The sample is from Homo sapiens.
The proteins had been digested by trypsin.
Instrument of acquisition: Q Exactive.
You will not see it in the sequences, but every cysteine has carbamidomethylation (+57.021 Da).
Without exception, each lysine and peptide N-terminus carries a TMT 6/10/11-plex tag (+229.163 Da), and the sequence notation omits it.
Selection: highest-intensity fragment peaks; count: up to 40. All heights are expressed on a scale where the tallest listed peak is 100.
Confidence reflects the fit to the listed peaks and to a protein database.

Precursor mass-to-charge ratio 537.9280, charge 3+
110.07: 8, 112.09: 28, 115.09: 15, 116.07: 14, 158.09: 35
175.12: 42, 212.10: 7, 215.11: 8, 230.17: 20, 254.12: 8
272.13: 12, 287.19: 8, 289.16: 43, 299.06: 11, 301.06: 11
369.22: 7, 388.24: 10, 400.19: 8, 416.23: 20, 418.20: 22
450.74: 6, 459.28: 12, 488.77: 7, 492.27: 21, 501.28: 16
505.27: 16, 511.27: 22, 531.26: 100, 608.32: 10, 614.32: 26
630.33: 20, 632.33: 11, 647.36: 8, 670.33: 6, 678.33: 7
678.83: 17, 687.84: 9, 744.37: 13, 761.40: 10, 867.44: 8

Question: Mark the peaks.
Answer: 112.09 is imm R-NH3 | 158.09 is y1-NH3 | 175.12 is y1 | 215.11 is y2-NH3 | 230.17 is cleaved tag | 272.13 is y3-NH3 | 287.19 is b1 | 289.16 is y3 | 388.24 is a2 | 400.19 is y4-H2O | 416.23 is b2 | 418.20 is y4 | 450.74 is b6++ | 492.27 is y9-H3PO4++ | 505.27 is prec-H3PO4+++ | 531.26 is b3 | 614.32 is y6-H3PO4 | 630.33 is b4 | 744.37 is b5

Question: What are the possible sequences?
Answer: GEDVNRT[Phospho]LEGGR [secure]

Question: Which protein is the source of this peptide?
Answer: Myotrophin (MTPN, P58546), residues 25 to 36.